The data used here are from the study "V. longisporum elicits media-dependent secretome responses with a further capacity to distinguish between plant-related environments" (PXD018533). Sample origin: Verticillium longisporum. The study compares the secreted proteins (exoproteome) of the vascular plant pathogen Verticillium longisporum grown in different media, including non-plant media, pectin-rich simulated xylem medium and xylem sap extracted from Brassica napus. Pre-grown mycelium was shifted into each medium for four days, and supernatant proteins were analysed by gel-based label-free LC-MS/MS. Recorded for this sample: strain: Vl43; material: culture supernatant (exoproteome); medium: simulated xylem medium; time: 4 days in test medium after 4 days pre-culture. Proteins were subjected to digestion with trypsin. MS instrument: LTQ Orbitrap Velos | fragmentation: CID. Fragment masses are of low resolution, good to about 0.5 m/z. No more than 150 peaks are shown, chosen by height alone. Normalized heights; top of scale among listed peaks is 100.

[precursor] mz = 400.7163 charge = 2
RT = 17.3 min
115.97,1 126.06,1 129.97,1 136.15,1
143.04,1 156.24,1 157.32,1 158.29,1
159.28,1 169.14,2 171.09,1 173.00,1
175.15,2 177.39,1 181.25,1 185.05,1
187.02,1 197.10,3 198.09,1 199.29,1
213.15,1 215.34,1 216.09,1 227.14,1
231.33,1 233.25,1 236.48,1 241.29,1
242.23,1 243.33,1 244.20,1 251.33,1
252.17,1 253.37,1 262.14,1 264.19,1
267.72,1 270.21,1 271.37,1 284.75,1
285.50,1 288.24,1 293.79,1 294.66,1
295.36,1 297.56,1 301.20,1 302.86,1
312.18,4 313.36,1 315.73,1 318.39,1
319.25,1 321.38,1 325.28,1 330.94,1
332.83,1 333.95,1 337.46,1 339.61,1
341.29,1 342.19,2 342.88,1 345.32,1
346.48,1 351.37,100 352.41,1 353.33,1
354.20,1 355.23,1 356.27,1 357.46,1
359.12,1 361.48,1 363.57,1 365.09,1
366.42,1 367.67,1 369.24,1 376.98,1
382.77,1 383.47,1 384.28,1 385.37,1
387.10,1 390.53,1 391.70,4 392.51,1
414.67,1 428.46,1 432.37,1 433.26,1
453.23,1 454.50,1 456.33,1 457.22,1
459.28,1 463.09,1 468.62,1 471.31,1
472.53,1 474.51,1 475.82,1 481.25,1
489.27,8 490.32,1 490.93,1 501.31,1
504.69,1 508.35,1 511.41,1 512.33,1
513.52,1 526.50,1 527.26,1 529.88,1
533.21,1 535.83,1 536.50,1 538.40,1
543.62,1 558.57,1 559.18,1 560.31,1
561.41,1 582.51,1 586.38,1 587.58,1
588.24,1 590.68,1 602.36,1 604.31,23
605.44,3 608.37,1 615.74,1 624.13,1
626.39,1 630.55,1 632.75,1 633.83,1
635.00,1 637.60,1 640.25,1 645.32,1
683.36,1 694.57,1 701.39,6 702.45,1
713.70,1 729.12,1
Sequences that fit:
1) VPN[Deamidated]GSGLR 0.99
Mods: deamidation on N3
Formula: C33H57N11O12
Calculated mass: 799.4188 Da
Precursor error: -1.0 ppm
Explained intensity: 84%
Bonds covered: 3 of 7
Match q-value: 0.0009
Precursor neutral mass: 799.418 Da
Order not fixed by the main ion series: G4-R8
Peak labels: 351.37 -> y(7)²⁺ | 604.31 -> y(6) | 489.27 -> y(5) | 701.39 -> y(7) | 312.18 -> b(3) | 391.70 -> precursor-H2O²⁺ | 197.10 -> b(2) | 605.44 -> y(6)+i | 702.45 -> y(7)+i | 490.32 -> y(5)+i